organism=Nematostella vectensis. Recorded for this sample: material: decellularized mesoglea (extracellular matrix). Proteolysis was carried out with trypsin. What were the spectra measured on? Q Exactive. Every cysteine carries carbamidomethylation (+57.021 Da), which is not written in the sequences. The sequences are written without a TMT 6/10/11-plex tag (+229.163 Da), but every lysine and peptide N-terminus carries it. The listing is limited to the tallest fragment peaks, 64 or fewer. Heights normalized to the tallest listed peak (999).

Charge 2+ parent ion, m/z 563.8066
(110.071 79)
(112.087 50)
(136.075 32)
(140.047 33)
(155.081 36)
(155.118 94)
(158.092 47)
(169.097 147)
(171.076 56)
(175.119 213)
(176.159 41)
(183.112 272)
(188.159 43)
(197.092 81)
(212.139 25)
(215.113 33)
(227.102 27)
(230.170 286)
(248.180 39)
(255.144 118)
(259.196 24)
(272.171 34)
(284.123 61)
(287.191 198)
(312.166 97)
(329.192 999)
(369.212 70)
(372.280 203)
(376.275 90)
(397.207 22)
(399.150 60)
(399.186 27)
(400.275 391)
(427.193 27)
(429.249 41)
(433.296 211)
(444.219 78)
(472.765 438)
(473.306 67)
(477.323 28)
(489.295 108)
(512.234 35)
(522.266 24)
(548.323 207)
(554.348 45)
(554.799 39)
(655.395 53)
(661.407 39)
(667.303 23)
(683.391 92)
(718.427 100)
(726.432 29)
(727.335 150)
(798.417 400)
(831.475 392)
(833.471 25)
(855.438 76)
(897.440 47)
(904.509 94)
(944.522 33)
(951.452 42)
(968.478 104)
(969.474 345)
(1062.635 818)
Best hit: GLPGEDGPR 0.99
Modifications: only the fixed ones; Monoisotopic mass: 1125.5981 Da; Explained intensity: 46%; Order not shown by the fragments: P3-G4
Fragment ions:
- y1, 175.119
- y2, 272.171
- y3, 329.192
- y4, 444.219
- y7, 727.335
- b1, 287.191
- b2, 400.275
- b4, 554.348
- b5, 683.391
- b6, 798.417
- b7, 855.438
- y1-NH3, 158.092
- y2-NH3, 255.144
- y3-NH3, 312.166
- y4-NH3, 427.193
- a1, 259.196
- a2, 372.280
- a5, 655.395
- p-H2O^2+, 554.799
- int. PGE, 284.123
- int. LPGE, 397.207
- int. PGED, 399.150
- imm R-NH3, 112.087
- whole tag, 230.170